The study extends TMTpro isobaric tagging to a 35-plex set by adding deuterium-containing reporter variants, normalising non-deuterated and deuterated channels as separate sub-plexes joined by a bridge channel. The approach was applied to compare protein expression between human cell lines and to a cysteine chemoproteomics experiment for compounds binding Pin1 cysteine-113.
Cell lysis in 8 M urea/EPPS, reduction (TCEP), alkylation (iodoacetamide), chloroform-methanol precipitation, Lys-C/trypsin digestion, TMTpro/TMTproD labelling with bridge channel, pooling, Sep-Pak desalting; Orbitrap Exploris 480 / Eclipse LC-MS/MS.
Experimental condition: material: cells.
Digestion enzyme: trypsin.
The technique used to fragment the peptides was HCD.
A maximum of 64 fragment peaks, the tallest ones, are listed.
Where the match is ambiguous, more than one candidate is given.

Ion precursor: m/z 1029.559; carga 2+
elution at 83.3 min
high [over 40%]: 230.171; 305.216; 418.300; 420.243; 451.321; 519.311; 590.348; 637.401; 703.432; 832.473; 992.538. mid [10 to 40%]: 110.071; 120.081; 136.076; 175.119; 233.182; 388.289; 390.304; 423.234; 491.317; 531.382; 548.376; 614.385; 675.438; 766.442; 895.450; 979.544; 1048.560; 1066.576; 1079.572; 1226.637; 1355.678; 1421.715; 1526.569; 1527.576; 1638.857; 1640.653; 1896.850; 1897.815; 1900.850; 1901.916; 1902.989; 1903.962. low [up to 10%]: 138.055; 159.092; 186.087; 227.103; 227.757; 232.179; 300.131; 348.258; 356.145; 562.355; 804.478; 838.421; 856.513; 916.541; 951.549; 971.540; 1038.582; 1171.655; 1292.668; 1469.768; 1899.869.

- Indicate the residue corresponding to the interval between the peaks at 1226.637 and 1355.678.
  The interval measures 129.041 and matches glutamate (E), residue mass 129.043.

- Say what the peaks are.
  590.35 → b3
420.24 → b1
451.32 → y1
832.47 → b5
992.54 → y5
703.43 → b4
305.22 → cleaved tag
519.31 → b2
637.40 → y2
1066.58 → b7
979.54 → b6
1079.57 → y6
766.44 → y3
120.08 → F immonium
1355.68 → y8
1226.64 → y7
1421.72 → b10
1048.56 → b7-H2O
491.32 → a2
675.44 → a4
804.48 → a5
1292.67 → b9
356.15 → PEE internal
562.36 → a3
951.55 → a6
1038.58 → a7
159.09 → W immonium
227.10 → PE internal

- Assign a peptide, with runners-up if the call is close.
  (+304.21)-DVAIEFSPEEWK(+304.21) (prob. 99%)

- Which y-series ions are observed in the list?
  y1, y2, y3, y5, y6, y7 and y8.